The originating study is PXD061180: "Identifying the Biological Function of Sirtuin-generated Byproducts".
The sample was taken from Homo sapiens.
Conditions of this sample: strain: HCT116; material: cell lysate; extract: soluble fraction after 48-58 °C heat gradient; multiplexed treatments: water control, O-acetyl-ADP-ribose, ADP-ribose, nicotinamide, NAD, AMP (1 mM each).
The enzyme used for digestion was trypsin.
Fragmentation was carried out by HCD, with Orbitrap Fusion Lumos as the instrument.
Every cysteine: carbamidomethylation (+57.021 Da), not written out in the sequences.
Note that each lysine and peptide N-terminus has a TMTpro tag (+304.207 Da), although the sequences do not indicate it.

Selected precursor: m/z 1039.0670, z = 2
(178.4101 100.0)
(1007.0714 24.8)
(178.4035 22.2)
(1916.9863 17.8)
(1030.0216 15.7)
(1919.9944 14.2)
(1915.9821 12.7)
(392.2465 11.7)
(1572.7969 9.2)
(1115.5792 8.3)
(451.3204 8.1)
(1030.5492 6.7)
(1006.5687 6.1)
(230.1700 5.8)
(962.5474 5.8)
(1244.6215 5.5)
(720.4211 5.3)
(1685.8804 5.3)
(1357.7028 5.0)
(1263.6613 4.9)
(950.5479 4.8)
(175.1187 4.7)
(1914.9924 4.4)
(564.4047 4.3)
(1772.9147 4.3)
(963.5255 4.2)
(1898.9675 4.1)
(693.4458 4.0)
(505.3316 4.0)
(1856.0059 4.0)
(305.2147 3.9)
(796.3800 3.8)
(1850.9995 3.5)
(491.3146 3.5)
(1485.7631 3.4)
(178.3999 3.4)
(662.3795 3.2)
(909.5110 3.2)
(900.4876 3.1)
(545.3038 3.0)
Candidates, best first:
- SLSQLESQNQLLQER (0.99)
PTMs: only the fixed ones; Monoisotopic mass: 2076.1136 Da; Explained intensity: 23%; Species: Homo sapiens; Neutral mass: 2076.119 Da; Peptide ends: one end was not made by the enzyme
Annotated peaks: b1 at 392.2465 | y13 at 1572.7969 | y9 at 1115.5792 | precursor-17(2+) at 1030.5492 | b6 at 962.5474 | y10 at 1244.6215 | b4 at 720.4211 | y14 at 1685.8804 | y11 at 1357.7028 | y1 at 175.1187 | b2 at 505.3316 | tag ion at 305.2147 | y12 at 1485.7631 | y7 at 900.4876 | y4 at 545.3038